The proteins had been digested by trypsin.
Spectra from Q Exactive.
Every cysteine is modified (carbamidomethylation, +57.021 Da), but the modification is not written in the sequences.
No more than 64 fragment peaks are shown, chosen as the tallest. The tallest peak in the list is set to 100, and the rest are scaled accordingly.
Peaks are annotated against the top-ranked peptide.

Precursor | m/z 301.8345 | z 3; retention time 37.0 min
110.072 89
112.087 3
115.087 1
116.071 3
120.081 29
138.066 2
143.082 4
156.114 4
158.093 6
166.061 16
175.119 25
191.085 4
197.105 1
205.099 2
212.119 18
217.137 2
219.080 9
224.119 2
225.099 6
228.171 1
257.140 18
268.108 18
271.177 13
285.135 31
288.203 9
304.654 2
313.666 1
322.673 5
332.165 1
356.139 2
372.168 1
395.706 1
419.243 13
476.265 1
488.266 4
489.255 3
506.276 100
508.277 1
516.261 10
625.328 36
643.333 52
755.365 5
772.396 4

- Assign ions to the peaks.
  imm(H) = 110.072; imm(R-NH3) = 112.087; imm(F) = 120.081; y1-NH3 = 158.093; y1 = 175.119; SM-CO internal = 191.085; HS-CO internal = 197.105; SM internal = 219.080; HS internal = 225.099; FH-CO internal = 257.140; y2-NH3 = 271.177; FH internal = 285.135; y2 = 288.203; SML internal = 332.165; HSM internal = 356.139; FHS internal = 372.168; y6^2 = 395.706; y3 = 419.243; y4-H2O = 488.266; y4 = 506.276; y5-H2O = 625.328; y5 = 643.333; y6-H2O = 772.396

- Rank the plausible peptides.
  #1 LFHSMLR, 99%